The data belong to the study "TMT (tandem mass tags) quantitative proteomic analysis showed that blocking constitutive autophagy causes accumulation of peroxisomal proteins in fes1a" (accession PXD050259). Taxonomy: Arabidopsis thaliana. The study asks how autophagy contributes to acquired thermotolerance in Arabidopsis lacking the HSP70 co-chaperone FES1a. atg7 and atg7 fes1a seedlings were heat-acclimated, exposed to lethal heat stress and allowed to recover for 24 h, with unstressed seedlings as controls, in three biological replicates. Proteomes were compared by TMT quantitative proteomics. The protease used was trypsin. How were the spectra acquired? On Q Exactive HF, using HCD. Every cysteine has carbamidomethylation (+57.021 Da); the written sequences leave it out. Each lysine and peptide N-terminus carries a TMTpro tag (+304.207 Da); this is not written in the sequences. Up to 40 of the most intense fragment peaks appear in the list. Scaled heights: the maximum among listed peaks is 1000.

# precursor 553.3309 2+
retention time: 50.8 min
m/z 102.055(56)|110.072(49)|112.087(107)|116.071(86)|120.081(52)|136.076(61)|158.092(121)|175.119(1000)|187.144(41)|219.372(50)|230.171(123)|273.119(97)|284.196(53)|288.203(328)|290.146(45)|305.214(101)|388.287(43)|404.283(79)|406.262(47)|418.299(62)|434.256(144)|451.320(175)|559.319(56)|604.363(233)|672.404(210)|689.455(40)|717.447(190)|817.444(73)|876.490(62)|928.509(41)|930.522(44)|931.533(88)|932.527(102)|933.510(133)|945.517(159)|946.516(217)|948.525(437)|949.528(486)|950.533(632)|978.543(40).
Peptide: ELGLVDR, secure, 99%
Modified residues: only the fixed ones
Elemental formula: C42[13C]7H85N11[15N]2O15
Calculated monoisotopic mass: 1104.6464 Da
Share of listed intensity explained: 42%
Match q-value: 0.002
Observed mass: 1104.647 Da
Explained peaks:
m/z 175.119: y1
m/z 604.363: b3
m/z 672.404: y6
m/z 717.447: b4
m/z 434.256: b1
m/z 158.092: y1-NH3
m/z 112.087: imm(R-NH3)
m/z 305.214: tag ion
m/z 273.119: y2-NH3
m/z 931.533: b6
m/z 102.055: imm(E)
m/z 559.319: y5
m/z 284.196: int LGL
m/z 406.262: a1
m/z 290.146: y2
m/z 689.455: a4